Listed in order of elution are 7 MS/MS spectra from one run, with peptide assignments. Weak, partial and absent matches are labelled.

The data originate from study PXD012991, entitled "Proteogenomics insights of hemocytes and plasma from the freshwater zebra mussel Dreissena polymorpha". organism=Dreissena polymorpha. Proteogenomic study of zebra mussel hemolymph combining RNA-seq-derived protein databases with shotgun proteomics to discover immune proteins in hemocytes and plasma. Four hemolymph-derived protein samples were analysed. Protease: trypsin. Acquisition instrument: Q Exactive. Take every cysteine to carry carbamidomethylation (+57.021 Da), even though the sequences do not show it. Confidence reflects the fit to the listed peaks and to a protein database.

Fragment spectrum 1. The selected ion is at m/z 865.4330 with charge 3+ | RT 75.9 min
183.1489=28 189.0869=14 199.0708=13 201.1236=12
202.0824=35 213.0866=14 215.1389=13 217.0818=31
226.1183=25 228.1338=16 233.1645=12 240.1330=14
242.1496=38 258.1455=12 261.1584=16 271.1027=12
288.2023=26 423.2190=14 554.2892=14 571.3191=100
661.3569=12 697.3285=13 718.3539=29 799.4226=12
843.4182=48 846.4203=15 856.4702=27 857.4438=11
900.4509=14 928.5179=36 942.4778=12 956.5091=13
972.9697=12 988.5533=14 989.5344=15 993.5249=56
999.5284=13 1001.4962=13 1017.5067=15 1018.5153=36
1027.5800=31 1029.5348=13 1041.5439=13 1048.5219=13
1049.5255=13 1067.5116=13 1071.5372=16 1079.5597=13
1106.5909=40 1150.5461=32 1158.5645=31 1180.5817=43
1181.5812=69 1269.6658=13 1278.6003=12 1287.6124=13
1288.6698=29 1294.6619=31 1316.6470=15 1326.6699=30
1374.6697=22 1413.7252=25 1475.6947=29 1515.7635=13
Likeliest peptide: KLFVGGISWETSESDLKEYFEK isolated at M+2 [high, 90%]
Peak assignments:
183.1489=28[unknown] 189.0869=14[unknown] 199.0708=13[unknown] 201.1236=12[unknown]
202.0824=35[unknown] 213.0866=14[unknown] 215.1389=13[unknown] 217.0818=31[unknown]
226.1183=25[unknown] 228.1338=16[unknown] 233.1645=12[unknown] 240.1330=14[unknown]
242.1496=38[unknown] 258.1455=12[y2-H2O] 261.1584=16[unknown] 271.1027=12[unknown]
288.2023=26[unknown] 423.2190=14[y3] 554.2892=14[unknown] 571.3191=100[unknown]
661.3569=12[unknown] 697.3285=13[y5-H2O] 718.3539=29[unknown] 799.4226=12[unknown]
843.4182=48[y6] 846.4203=15[unknown] 856.4702=27[unknown] 857.4438=11[unknown]
900.4509=14[unknown] 928.5179=36[unknown] 942.4778=12[unknown] 956.5091=13[y7]
972.9697=12[unknown] 988.5533=14[b9] 989.5344=15[unknown] 993.5249=56[unknown]
999.5284=13[unknown] 1001.4962=13[unknown] 1017.5067=15[unknown] 1018.5153=36[unknown]
1027.5800=31[unknown] 1029.5348=13[unknown] 1041.5439=13[unknown] 1048.5219=13[unknown]
1049.5255=13[unknown] 1067.5116=13[unknown] 1071.5372=16[y8] 1079.5597=13[unknown]
1106.5909=40[unknown] 1150.5461=32[b20-NH3 2+] 1158.5645=31[y9] 1180.5817=43[unknown]
1181.5812=69[unknown] 1269.6658=13[unknown] 1278.6003=12[unknown] 1287.6124=13[y10]
1288.6698=29[b12-NH3] 1294.6619=31[unknown] 1316.6470=15[unknown] 1326.6699=30[unknown]
1374.6697=22[y11] 1413.7252=25[unknown] 1475.6947=29[y12] 1515.7635=13[unknown]

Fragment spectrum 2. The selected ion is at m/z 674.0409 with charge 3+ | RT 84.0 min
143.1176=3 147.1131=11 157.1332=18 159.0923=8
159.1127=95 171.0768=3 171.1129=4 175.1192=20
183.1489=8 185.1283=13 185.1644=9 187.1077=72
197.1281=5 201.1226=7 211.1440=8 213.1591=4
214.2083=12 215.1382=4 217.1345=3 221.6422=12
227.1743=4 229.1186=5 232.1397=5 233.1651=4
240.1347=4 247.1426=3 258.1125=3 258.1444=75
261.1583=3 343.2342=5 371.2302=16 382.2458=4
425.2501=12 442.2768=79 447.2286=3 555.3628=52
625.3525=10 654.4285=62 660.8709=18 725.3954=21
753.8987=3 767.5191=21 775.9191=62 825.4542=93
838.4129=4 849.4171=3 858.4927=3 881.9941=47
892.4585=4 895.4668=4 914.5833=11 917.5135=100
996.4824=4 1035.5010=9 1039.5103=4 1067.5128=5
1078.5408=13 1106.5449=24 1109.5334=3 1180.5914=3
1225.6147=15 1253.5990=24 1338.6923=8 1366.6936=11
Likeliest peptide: no confident match

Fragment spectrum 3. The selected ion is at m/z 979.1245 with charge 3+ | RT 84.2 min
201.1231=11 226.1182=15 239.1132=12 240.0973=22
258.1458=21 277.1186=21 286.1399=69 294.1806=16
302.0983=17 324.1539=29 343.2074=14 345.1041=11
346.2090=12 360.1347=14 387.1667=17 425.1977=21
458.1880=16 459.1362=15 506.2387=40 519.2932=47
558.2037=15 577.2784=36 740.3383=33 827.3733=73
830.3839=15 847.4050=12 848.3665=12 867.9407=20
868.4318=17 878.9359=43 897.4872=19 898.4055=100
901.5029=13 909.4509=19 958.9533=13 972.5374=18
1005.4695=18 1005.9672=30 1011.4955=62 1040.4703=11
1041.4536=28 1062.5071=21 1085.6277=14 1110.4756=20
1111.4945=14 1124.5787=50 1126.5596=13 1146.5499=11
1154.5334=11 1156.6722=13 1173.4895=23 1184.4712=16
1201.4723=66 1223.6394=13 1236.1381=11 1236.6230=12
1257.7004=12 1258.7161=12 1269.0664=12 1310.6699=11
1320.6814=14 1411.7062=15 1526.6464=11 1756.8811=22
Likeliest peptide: DGILNDDIYCPPETSVLLASYACQAK and a sodium ion in place of a proton (+21.982 Da), position not fixed by the fragments [high, 90%]
Peak assignments:
201.1231=11[y2-NH3] 226.1182=15[unknown] 239.1132=12[unknown] 240.0973=22[unknown]
258.1458=21[a3] 277.1186=21[unknown] 286.1399=69[b3] 294.1806=16[unknown]
302.0983=17[unknown] 324.1539=29[unknown] 343.2074=14[unknown] 345.1041=11[int. NDD]
346.2090=12[y3] 360.1347=14[int. ACQ] 387.1667=17[unknown] 425.1977=21[unknown]
458.1880=16[int. LNDD] 459.1362=15[unknown] 506.2387=40[y4] 519.2932=47[unknown]
558.2037=15[unknown] 577.2784=36[y5] 740.3383=33[y6] 827.3733=73[y7]
830.3839=15[unknown] 847.4050=12[unknown] 848.3665=12[unknown] 867.9407=20[unknown]
868.4318=17[unknown] 878.9359=43[y16 2+] 897.4872=19[unknown] 898.4055=100[y8]
901.5029=13[unknown] 909.4509=19[unknown] 958.9533=13[y17 2+] 972.5374=18[unknown]
1005.4695=18[unknown] 1005.9672=30[unknown] 1011.4955=62[y9] 1040.4703=11[y18 2+]
1041.4536=28[unknown] 1062.5071=21[unknown] 1085.6277=14[unknown] 1110.4756=20[unknown]
1111.4945=14[unknown] 1124.5787=50[y10] 1126.5596=13[unknown] 1146.5499=11[unknown]
1154.5334=11[y20 2+] 1156.6722=13[unknown] 1173.4895=23[unknown] 1184.4712=16[unknown]
1201.4723=66[unknown] 1223.6394=13[y11] 1236.1381=11[unknown] 1236.6230=12[unknown]
1257.7004=12[unknown] 1258.7161=12[unknown] 1269.0664=12[y22 2+] 1310.6699=11[y12]
1320.6814=14[unknown] 1411.7062=15[y13] 1526.6464=11[unknown] 1756.8811=22[y16]

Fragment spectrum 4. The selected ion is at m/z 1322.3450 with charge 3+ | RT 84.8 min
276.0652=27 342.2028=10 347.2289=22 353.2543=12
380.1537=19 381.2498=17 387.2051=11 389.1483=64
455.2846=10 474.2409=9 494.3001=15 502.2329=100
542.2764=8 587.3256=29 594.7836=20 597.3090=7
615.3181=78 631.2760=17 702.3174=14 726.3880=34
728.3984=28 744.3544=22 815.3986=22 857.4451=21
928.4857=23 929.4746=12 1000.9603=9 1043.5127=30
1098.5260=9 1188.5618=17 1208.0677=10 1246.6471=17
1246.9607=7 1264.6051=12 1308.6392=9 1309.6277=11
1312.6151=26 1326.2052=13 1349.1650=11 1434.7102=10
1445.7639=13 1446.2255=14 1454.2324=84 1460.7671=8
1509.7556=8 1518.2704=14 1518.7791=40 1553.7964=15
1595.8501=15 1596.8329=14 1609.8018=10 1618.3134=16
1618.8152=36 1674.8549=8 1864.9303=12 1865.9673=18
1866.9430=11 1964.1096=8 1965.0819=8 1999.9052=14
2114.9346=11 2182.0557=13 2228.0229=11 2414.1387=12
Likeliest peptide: IICDLIEAKPLGIISVLDEECLRPGDTTDMTFLSK isolated at M+2 [very high, 99%]
Peak assignments:
276.0652=27[int. CD] 342.2028=10[int. DLI] 347.2289=22[y3] 353.2543=12[unknown]
380.1537=19[unknown] 381.2498=17[int. PLGI] 387.2051=11[b3] 389.1483=64[int. ICD]
455.2846=10[unknown] 474.2409=9[a4] 494.3001=15[y4] 502.2329=100[b4]
542.2764=8[unknown] 587.3256=29[a5] 594.7836=20[unknown] 597.3090=7[b5-H2O]
615.3181=78[b5] 631.2760=17[unknown] 702.3174=14[unknown] 726.3880=34[y6]
728.3984=28[b6] 744.3544=22[unknown] 815.3986=22[unknown] 857.4451=21[b7]
928.4857=23[b8] 929.4746=12[unknown] 1000.9603=9[unknown] 1043.5127=30[y9]
1098.5260=9[unknown] 1188.5618=17[unknown] 1208.0677=10[unknown] 1246.6471=17[unknown]
1246.9607=7[unknown] 1264.6051=12[unknown] 1308.6392=9[unknown] 1309.6277=11[unknown]
1312.6151=26[y12] 1326.2052=13[b23 2+] 1349.1650=11[y24 2+] 1434.7102=10[unknown]
1445.7639=13[unknown] 1446.2255=14[unknown] 1454.2324=84[y26 2+] 1460.7671=8[b26 2+]
1509.7556=8[y27-NH3 2+] 1518.2704=14[y27 2+] 1518.7791=40[y27 2+ isotope] 1553.7964=15[y28 2+]
1595.8501=15[unknown] 1596.8329=14[unknown] 1609.8018=10[y29-NH3 2+] 1618.3134=16[y29 2+]
1618.8152=36[y29 2+ isotope] 1674.8549=8[y30 2+] 1864.9303=12[unknown] 1865.9673=18[unknown]
1866.9430=11[unknown] 1964.1096=8[b18] 1965.0819=8[unknown] 1999.9052=14[y17]
2114.9346=11[y18] 2182.0557=13[unknown] 2228.0229=11[y19] 2414.1387=12[y21]

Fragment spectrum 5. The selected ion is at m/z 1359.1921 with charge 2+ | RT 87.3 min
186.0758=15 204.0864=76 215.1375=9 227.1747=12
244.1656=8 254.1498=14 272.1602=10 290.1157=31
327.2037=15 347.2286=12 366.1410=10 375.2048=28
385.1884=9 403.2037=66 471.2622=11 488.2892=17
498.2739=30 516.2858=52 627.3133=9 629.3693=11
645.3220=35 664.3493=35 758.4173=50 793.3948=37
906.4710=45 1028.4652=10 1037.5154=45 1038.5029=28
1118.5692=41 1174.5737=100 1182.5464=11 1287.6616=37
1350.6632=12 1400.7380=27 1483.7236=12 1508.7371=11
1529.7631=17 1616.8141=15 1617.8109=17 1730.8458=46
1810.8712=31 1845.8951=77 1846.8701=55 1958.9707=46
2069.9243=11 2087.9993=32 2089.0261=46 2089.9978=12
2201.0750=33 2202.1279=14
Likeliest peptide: ITGMLLEIDNSELLHMLESTESLK isolated at M+1 [very high, 99%]
Peak assignments:
186.0758=15[unknown] 204.0864=76[unknown] 215.1375=9[b2] 227.1747=12[int. LL]
244.1656=8[a3] 254.1498=14[b3-H2O] 272.1602=10[b3] 290.1157=31[int. TGM]
327.2037=15[unknown] 347.2286=12[y3] 366.1410=10[unknown] 375.2048=28[a4]
385.1884=9[b4-H2O] 403.2037=66[b4] 471.2622=11[unknown] 488.2892=17[a5]
498.2739=30[b5-H2O] 516.2858=52[b5] 627.3133=9[unknown] 629.3693=11[b6]
645.3220=35[unknown] 664.3493=35[y6] 758.4173=50[b7] 793.3948=37[y7]
906.4710=45[y8] 1028.4652=10[unknown] 1037.5154=45[y9] 1038.5029=28[unknown]
1118.5692=41[unknown] 1174.5737=100[y10] 1182.5464=11[unknown] 1287.6616=37[y11]
1350.6632=12[unknown] 1400.7380=27[y12] 1483.7236=12[unknown] 1508.7371=11[unknown]
1529.7631=17[y13] 1616.8141=15[y14] 1617.8109=17[y14 isotope] 1730.8458=46[y15]
1810.8712=31[unknown] 1845.8951=77[y16] 1846.8701=55[unknown] 1958.9707=46[y17]
2069.9243=11[unknown] 2087.9993=32[y18] 2089.0261=46[unknown] 2089.9978=12[unknown]
2201.0750=33[y19] 2202.1279=14[unknown]

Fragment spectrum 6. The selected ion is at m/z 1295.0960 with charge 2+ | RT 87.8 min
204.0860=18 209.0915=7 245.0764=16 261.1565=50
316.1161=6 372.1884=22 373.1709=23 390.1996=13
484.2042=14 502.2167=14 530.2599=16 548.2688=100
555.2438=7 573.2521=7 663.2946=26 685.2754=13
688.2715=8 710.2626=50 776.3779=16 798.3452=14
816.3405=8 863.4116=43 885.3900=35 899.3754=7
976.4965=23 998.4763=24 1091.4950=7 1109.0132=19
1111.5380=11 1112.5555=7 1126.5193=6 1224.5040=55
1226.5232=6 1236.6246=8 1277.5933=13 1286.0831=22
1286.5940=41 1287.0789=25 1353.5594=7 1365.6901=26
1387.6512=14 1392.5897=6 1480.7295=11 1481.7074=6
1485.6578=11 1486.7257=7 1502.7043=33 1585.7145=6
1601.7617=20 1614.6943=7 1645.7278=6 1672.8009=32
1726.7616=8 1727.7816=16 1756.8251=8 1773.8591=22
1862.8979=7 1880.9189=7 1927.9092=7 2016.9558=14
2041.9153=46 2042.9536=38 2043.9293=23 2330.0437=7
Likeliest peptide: SGLDEADQTAVDEFLLSLDGTENK with a sodium ion in place of a proton (+21.982 Da); the site is not settled [high, 90%]
Peak assignments:
204.0860=18[unknown] 209.0915=7[unknown] 245.0764=16[int. DE] 261.1565=50[y2]
316.1161=6[int. DEA] 372.1884=22[y3-H2O] 373.1709=23[b4] 390.1996=13[y3]
484.2042=14[b5-H2O] 502.2167=14[b5] 530.2599=16[y5-H2O] 548.2688=100[y5]
555.2438=7[b6-H2O] 573.2521=7[b6] 663.2946=26[y6] 685.2754=13[unknown]
688.2715=8[b7] 710.2626=50[unknown] 776.3779=16[y7] 798.3452=14[unknown]
816.3405=8[b8] 863.4116=43[y8] 885.3900=35[unknown] 899.3754=7[b9-H2O]
976.4965=23[y9] 998.4763=24[unknown] 1091.4950=7[unknown] 1109.0132=19[y20 2+]
1111.5380=11[unknown] 1112.5555=7[unknown] 1126.5193=6[unknown] 1224.5040=55[b12]
1226.5232=6[unknown] 1236.6246=8[unknown] 1277.5933=13[unknown] 1286.0831=22[precursor-H2O 2+]
1286.5940=41[precursor-NH3 2+] 1287.0789=25[unknown] 1353.5594=7[b13] 1365.6901=26[y12]
1387.6512=14[unknown] 1392.5897=6[unknown] 1480.7295=11[unknown] 1481.7074=6[unknown]
1485.6578=11[y13-NH3] 1486.7257=7[unknown] 1502.7043=33[y13] 1585.7145=6[unknown]
1601.7617=20[y14] 1614.6943=7[unknown] 1645.7278=6[unknown] 1672.8009=32[y15]
1726.7616=8[b16] 1727.7816=16[unknown] 1756.8251=8[y16-NH3] 1773.8591=22[y16]
1862.8979=7[unknown] 1880.9189=7[unknown] 1927.9092=7[unknown] 2016.9558=14[y18]
2041.9153=46[b19] 2042.9536=38[unknown] 2043.9293=23[unknown] 2330.0437=7[unknown]

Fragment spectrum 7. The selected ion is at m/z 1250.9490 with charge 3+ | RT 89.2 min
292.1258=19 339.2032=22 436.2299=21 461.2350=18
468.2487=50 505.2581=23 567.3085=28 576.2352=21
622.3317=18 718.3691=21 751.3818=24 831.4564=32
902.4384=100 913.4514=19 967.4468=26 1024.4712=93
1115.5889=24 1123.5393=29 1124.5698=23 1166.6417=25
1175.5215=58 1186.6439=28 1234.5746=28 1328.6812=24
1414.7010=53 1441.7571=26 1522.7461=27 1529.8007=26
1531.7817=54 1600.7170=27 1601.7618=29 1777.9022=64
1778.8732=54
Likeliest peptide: IM[Oxidation]AEDIVDTN[Deamidated]GAGDAFVGGFLAQLIQGKPLEECVR [low, 55%]
Peak assignments:
292.1258=19[unknown] 339.2032=22[unknown] 436.2299=21[unknown] 461.2350=18[unknown]
468.2487=50[unknown] 505.2581=23[unknown] 567.3085=28[unknown] 576.2352=21[b5]
622.3317=18[unknown] 718.3691=21[unknown] 751.3818=24[unknown] 831.4564=32[unknown]
902.4384=100[y7] 913.4514=19[unknown] 967.4468=26[unknown] 1024.4712=93[unknown]
1115.5889=24[unknown] 1123.5393=29[unknown] 1124.5698=23[unknown] 1166.6417=25[y21 2+]
1175.5215=58[unknown] 1186.6439=28[unknown] 1234.5746=28[unknown] 1328.6812=24[y11]
1414.7010=53[unknown] 1441.7571=26[y12] 1522.7461=27[y29-H2O 2+] 1529.8007=26[unknown]
1531.7817=54[y29 2+] 1600.7170=27[unknown] 1601.7618=29[unknown] 1777.9022=64[unknown]
1778.8732=54[unknown]